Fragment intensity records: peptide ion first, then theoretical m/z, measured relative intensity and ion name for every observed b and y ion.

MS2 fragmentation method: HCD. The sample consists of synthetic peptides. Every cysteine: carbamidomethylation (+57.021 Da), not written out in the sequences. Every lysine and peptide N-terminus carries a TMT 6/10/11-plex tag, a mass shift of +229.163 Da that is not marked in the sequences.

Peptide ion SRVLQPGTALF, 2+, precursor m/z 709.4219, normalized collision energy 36
166.086	9	y1
279.170	12	y2
317.202	1	b1
407.261	21	b5 2+
455.787	7	b6 2+
473.303	5	b2
484.298	26	b7 2+
534.822	97	b8 2+
570.340	100	b9 2+
572.372	3	b3
605.329	9	y6
626.882	26	b10 2+
685.456	12	b4
813.514	36	b5
967.589	8	b7
1068.636	14	b8
1101.641	1	y10
1139.673	23	b9
1252.757	2	b10

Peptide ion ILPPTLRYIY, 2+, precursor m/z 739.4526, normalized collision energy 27
182.081	2	y1
295.165	1	y2
343.254	39	b1
456.338	71	b2
510.842	19	b7 2+
511.787	3	y8 2+
553.391	2	b3
592.374	6	b8 2+
648.916	31	b9 2+
751.492	5	b5
864.576	3	b6
925.514	7	y7
1022.567	100	y8
1135.651	42	y9

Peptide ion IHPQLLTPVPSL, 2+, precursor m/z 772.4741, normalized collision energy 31
219.134	9	y2
316.187	100	y3
343.254	3	b1
415.255	1	y4
466.300	15	b6 2+
480.313	23	b2
512.308	6	y5
516.824	17	b7 2+
565.350	15	b8 2+
613.356	2	y6
614.884	8	b9 2+
705.424	5	b4
818.509	7	b5
931.593	12	b6
1032.640	15	b7
1129.693	1	b8
1228.761	28	b9

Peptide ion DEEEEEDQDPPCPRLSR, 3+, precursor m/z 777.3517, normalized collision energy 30
175.119	1	y1
443.240	2	y7 2+
491.766	100	y8 2+
613.309	3	y10 2+
732.325	1	b4
861.368	2	b5
982.525	1	y8
990.410	2	b6
1105.437	5	b7
1348.523	30	b9

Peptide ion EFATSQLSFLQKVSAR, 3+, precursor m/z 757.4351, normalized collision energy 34
175.119	100	y1
246.156	12	y2
333.188	38	y3
359.213	100	b1
432.257	25	y4
459.290	12	y6 2+
506.281	38	b2
515.832	25	y7 2+
577.318	50	b3
589.366	25	y8 2+
632.882	38	y9 2+
678.366	38	b4
689.424	25	y10 2+
753.454	12	y11 2+
765.398	25	b5
789.514	12	y5
796.970	12	y12 2+
847.494	25	y13 2+
883.012	25	y14 2+
893.457	38	b6
917.573	25	y6
920.024	25	b12 2+
956.546	50	y15 2+
969.559	12	b13 2+
1006.541	12	b7
1013.075	12	b14 2+
1030.657	12	y7
1048.593	25	b15 2+
1264.757	12	y9

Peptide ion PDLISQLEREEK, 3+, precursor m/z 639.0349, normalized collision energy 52
376.276	23	y1
395.735	2	y4 2+
442.250	100	b2
505.318	9	y2
555.334	40	b3
634.361	7	y3
668.418	12	b4
737.427	6	y10 2+
755.450	5	b5
883.509	3	b6
1247.679	1	y8

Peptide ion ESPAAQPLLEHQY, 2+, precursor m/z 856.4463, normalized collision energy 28
310.140	8	y2
359.213	9	b1
446.245	14	b2
447.199	41	y3
576.241	17	y4
614.335	6	b4
685.372	14	b5
689.325	10	y5
701.880	52	b11 2+
765.909	100	b12 2+
813.430	68	b6
899.462	24	y7
910.483	2	b7
1023.567	16	b8
1027.521	2	y8
1098.558	1	y9
1136.651	21	b9
1265.694	38	b10
1353.680	3	y12
1402.753	5	b11

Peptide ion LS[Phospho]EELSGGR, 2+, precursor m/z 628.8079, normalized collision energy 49
175.119	100	y1
232.140	17	y2
289.162	29	y3
343.254	60	b1
376.194	32	y4
489.278	44	y5
618.321	23	y6
747.363	8	y7
768.338	4	b4

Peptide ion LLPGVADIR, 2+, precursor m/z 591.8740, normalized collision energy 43
175.119	27	y1
288.203	100	y2
343.254	48	b1
403.230	1	y3
456.338	30	b2
474.267	2	y4
610.413	9	b4
630.357	2	y6
709.481	4	b5
727.410	11	y7
780.518	1	b6
840.494	4	y8
895.545	8	b7

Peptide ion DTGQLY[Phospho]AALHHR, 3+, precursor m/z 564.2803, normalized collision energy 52
175.119	92	y1
225.122	14	y3 2+
281.664	1	y4 2+
312.178	48	y2
345.197	56	b1
446.245	49	b2
449.237	28	y3
503.266	77	b3
562.321	12	y4
631.325	100	b4
633.358	13	y5
704.395	14	y6
744.409	20	b5
947.425	2	y7
987.439	4	b6

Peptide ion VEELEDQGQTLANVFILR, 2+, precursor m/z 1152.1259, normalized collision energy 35
175.119	20	y1
329.239	27	b1
401.287	4	y3
458.281	28	b2
548.355	8	y4
587.324	46	b3
647.424	4	y5
700.408	27	b4
761.467	6	y6
829.450	44	b5
832.504	9	y7
944.477	81	b6
1046.636	9	y9
1072.536	18	b7
1129.557	6	b8
1174.694	5	y10
1231.716	24	y11
1257.616	8	b9
1358.664	5	b10
1359.774	100	y12
1471.748	4	b11
1474.801	34	y13
1542.785	4	b12
1603.844	13	y14
1656.828	4	b13
1716.928	8	y15
1755.896	2	b14
1845.970	7	y16
1902.965	2	b15
1975.013	7	y17

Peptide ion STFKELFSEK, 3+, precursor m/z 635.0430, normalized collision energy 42
317.202	49	b1
376.276	100	y1
418.250	39	b2
461.792	17	b4 2+
505.318	37	y2
526.313	78	b5 2+
565.318	24	b3
582.855	34	b6 2+
592.350	83	y3
656.389	12	b7 2+
669.905	5	y7 2+
699.905	10	b8 2+
739.419	56	y4
743.440	10	y8 2+
764.427	12	b9 2+
793.963	5	y9 2+
852.503	37	y5
922.576	5	b4
981.545	22	y6
1051.619	10	b5
1164.703	5	b6

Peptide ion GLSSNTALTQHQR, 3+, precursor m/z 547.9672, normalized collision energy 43
175.119	100	y1
220.622	12	y3 2+
287.192	25	b1
303.178	25	y2
400.276	56	b2
440.236	37	y3
487.308	62	b3
568.295	26	y4
574.340	55	b4
669.343	82	y5
670.362	25	b11 2+
688.383	99	b5
782.427	54	y6
789.430	25	b6
853.464	21	y7
860.468	14	b7

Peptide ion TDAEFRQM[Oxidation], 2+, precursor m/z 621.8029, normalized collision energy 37
166.053	7	y1
294.112	3	y2
331.218	8	b1
446.245	49	b2
475.251	41	b6 2+
517.282	22	b3
539.280	14	b7 2+
597.281	9	y4
646.325	100	b4
793.393	27	b5
797.361	9	y6
912.388	3	y7